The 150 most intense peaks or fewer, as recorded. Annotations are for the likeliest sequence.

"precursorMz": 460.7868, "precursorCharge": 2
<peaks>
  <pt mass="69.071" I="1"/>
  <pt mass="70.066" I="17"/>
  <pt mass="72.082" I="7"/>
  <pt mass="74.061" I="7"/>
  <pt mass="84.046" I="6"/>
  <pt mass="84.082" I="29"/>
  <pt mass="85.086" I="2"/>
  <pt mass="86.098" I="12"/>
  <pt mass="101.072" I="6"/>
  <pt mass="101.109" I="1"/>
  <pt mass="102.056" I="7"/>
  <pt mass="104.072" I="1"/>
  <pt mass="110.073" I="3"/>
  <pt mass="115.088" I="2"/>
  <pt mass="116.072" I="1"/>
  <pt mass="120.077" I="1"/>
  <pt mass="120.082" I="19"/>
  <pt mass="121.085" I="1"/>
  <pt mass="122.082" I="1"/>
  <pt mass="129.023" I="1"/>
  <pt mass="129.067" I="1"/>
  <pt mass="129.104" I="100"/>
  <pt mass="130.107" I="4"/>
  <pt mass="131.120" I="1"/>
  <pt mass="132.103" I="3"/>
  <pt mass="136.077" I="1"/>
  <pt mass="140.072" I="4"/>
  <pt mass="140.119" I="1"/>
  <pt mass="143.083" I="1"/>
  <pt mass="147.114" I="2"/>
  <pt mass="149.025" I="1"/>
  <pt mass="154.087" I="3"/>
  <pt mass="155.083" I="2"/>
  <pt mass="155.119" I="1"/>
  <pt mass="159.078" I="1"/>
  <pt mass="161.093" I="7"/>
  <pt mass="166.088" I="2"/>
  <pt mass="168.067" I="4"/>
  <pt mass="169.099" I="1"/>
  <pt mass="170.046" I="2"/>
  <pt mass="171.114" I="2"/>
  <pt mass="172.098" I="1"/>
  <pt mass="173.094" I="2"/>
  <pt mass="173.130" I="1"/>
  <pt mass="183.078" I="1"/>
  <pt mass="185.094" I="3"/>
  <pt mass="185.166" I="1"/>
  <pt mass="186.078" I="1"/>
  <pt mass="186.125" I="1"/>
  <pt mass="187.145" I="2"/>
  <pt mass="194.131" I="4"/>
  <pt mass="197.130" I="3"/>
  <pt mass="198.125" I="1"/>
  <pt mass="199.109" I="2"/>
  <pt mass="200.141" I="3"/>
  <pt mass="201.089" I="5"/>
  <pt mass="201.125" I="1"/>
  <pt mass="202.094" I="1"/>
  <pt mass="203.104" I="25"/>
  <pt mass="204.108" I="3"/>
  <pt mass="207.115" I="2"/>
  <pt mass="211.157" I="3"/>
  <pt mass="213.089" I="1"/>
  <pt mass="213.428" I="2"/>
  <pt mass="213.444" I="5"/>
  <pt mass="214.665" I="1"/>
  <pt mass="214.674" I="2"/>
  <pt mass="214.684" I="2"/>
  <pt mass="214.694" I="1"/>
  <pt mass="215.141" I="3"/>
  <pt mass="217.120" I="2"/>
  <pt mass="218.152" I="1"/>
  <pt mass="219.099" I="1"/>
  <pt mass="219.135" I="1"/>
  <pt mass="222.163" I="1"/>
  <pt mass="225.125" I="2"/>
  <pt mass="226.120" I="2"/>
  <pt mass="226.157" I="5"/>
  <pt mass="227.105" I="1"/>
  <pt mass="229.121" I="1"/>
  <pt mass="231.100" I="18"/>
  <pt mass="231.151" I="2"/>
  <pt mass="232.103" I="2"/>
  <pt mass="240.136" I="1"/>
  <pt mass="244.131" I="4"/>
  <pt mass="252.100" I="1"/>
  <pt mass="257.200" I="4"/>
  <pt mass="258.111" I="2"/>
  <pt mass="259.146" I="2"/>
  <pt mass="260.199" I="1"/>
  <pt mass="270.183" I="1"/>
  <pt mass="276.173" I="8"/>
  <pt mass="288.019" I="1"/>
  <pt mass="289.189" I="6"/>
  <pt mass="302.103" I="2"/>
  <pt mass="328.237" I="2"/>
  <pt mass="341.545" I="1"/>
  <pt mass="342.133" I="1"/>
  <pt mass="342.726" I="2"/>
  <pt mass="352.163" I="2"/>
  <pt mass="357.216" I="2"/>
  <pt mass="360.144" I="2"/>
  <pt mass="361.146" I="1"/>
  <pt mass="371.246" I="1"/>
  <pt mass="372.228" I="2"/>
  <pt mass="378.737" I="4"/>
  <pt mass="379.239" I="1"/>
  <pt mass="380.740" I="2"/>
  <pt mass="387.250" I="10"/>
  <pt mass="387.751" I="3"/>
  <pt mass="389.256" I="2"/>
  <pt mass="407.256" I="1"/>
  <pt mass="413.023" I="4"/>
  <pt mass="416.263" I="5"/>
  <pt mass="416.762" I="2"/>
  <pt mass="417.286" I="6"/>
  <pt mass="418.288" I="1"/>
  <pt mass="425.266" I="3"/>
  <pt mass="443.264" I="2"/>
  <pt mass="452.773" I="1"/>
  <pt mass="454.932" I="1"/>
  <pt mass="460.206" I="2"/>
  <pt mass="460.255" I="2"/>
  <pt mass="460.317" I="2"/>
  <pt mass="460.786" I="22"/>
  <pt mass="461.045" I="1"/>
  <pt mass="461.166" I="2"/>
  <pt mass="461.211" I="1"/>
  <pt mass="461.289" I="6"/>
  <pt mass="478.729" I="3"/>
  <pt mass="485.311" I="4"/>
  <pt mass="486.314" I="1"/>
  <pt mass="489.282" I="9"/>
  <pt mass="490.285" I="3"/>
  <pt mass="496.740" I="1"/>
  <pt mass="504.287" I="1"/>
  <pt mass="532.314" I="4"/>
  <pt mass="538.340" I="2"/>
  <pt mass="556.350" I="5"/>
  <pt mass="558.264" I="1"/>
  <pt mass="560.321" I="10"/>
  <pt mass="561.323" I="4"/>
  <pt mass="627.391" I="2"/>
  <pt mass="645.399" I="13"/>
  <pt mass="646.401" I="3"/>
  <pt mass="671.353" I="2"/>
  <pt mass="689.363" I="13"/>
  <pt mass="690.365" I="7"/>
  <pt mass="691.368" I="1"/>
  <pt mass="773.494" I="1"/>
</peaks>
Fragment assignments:
218.152	y2 +KA
289.189	y3 +A
417.286	y4 +K
532.314	y5 +D
645.399	y6 +L
276.173	b2 +KF
389.256	b3 +L
504.287	b4 +D
416.263	b7 2+ +KAK
200.141	y2-H2O
201.125	y2-NH3
627.391	y6-H2O
259.146	b2-NH3
371.246	b3-H2O
372.228	b3-NH3
244.131	b4-NH3 2+
407.256	b7-H2O 2+
101.109	a1
460.786	prec 2+
84.082	imm K-NH3
86.098	imm L/I
120.082	imm F
85.086	imm K-NH3 13C
121.085	imm F 13C
416.762	b7 2+ 13C
418.288	y4 13C
646.401	y6 13C
Likeliest peptide: KFLDKAKA (0.99)
Chemical formula: C43H73N11O11; Calculated monoisotopic mass: 919.5491 Da; Intensity explained: 25%; Cleavages seen: 6 of 7; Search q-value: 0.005; From protein: Nucleolar GTP-binding protein 2 (GNL2, Q13823)

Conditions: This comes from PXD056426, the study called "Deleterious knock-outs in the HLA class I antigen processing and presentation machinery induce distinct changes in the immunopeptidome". The origin of the sample is Homo sapiens. Sample conditions: strain: HAP1; material: cultured cells; extract: HLA class I immunopeptides (W6/32 immunoprecipitation). The analysis was done without digesting the sample with a protease. Spectra were recorded on Q Exactive HF using HCD fragmentation.